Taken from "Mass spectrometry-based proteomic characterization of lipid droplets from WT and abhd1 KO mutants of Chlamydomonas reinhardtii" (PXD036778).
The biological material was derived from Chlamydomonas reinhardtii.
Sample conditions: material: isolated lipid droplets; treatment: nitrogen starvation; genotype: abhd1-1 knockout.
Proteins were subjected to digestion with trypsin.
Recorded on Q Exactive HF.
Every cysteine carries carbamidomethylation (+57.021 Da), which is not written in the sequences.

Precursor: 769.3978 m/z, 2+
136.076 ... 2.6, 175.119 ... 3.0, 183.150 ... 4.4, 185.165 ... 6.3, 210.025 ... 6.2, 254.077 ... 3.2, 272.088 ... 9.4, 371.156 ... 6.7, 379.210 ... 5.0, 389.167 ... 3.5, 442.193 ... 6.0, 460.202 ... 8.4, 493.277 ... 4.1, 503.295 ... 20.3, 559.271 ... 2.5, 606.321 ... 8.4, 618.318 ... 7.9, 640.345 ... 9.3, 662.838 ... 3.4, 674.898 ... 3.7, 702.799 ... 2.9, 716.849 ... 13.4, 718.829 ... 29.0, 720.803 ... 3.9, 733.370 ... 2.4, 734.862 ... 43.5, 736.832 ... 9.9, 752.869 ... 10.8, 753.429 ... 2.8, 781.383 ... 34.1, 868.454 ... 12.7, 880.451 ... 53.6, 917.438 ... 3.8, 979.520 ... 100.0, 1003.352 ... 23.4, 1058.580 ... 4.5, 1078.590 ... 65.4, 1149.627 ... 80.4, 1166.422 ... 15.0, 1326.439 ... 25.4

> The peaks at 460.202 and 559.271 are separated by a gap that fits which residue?
The gap comes to 99.069. The residue that fits is valine (V), residue mass 99.068.

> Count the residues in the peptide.
Length: 14 residues.

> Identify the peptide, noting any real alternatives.
DSSVAVVVYDITNR (0.99)

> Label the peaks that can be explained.
175.119 (y1), 503.295 (y4), 618.318 (y5), 781.383 (y6), 880.451 (y7), 979.520 (y8), 1078.590 (y9), 1149.627 (y10), 389.167 (b4), 460.202 (b5), 559.271 (b6), 272.088 (b3-H2O), 371.156 (b4-H2O), 442.193 (b5-H2O), 136.076 (imm(Y))

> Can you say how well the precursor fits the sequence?
Expected m/z 769.3965; deviation +1.7 ppm.

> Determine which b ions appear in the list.
b4, b5 and b6.

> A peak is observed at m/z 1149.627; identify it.
Ion: y10. m/z: 1149.627. Corresponds to the last 10 residues (AVVVYDITNR), charge 1+.

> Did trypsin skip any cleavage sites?
None present.